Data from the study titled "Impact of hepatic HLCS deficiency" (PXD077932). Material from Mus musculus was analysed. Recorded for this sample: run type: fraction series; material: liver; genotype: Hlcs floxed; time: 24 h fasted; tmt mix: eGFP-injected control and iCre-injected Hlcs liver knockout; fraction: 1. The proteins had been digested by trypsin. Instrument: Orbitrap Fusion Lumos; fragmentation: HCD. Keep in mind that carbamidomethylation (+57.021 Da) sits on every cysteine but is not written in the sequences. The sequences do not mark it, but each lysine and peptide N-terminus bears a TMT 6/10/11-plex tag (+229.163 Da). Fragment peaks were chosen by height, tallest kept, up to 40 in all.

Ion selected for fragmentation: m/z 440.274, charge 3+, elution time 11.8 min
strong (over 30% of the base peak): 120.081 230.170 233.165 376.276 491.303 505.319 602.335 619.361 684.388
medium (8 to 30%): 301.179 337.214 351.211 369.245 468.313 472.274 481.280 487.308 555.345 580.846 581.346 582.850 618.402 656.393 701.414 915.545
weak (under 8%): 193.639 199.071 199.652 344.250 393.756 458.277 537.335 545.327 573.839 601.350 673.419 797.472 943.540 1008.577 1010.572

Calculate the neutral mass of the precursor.
By the relation M = (m/z − 1.00728) × 3, M is 1317.800 Da.

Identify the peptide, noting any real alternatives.
RVSELEK (confidence 99%)

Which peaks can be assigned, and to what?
[(193.639, "b1++"), (230.170, "cleaved tag"), (351.211, "b4++"), (376.276, "y1+"), (468.313, "b2-NH3+"), (472.274, "b6++"), (487.308, "y2-H2O+"), (505.319, "y2+"), (555.345, "b3-NH3+"), (618.402, "y3+"), (673.419, "a4+"), (684.388, "b4-NH3+"), (701.414, "b4+"), (797.472, "b5-NH3+"), (915.545, "a6+"), (943.540, "b6+")]

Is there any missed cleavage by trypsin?
n = 1; after R1.

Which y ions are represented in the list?
y1, y2 and y3.

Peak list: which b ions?
b1, b4 and b6.